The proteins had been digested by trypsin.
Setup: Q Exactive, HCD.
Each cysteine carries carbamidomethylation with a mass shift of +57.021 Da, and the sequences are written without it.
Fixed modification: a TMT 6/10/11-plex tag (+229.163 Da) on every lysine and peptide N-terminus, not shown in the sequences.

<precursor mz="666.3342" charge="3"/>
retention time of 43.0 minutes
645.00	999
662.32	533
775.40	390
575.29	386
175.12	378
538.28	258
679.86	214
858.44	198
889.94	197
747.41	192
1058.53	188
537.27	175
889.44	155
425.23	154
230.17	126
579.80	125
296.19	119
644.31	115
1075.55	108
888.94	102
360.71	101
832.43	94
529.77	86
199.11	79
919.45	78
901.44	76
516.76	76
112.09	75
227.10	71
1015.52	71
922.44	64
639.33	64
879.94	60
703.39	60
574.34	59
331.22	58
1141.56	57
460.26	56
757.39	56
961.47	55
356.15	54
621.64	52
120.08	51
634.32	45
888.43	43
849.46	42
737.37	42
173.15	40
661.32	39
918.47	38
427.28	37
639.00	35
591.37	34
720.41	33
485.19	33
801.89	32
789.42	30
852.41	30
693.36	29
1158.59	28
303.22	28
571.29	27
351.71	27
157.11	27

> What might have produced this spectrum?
{"TEDSLM(+15.99)PEEEFLRR": "very strong"}

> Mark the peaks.
m/z 112.09: imm(R-NH3)
m/z 120.08: imm(F)
m/z 157.11: y1-H2O
m/z 175.12: y1
m/z 199.11: internal-PE-CO
m/z 227.10: internal-PE
m/z 230.17: whole tag
m/z 296.19: y4^2
m/z 303.22: a1
m/z 331.22: b1
m/z 351.71: y5-H2O^2
m/z 356.15: internal-PEE
m/z 360.71: y5^2
m/z 425.23: y6^2
m/z 427.28: y3-NH3
m/z 460.26: b2
m/z 485.19: internal-PEEE
m/z 529.77: y8-NH3^2
m/z 538.28: y8^2
m/z 574.34: y4-NH3
m/z 575.29: b3
m/z 591.37: y4
m/z 634.32: a4
m/z 644.31: b4-H2O
m/z 645.00: precursor-CH4SO^3
m/z 662.32: b4
m/z 703.39: y5-NH3
m/z 720.41: y5
m/z 747.41: a5
m/z 757.39: b5-H2O
m/z 775.40: b5
m/z 832.43: y6-NH3
m/z 849.46: y6
m/z 858.44: b6-CH4SO
m/z 922.44: b6
m/z 961.47: y7-NH3
m/z 1058.53: y8-NH3
m/z 1075.55: y8
m/z 1158.59: y9-CH4SO

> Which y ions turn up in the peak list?
y1, y4, y5, y6 and y8.

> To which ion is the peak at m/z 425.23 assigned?
The signal at m/z 425.23 is annotated y6^2: the last 6 residues (EEFLRR), charge 2+.

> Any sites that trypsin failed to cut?
After R13; 1 in total.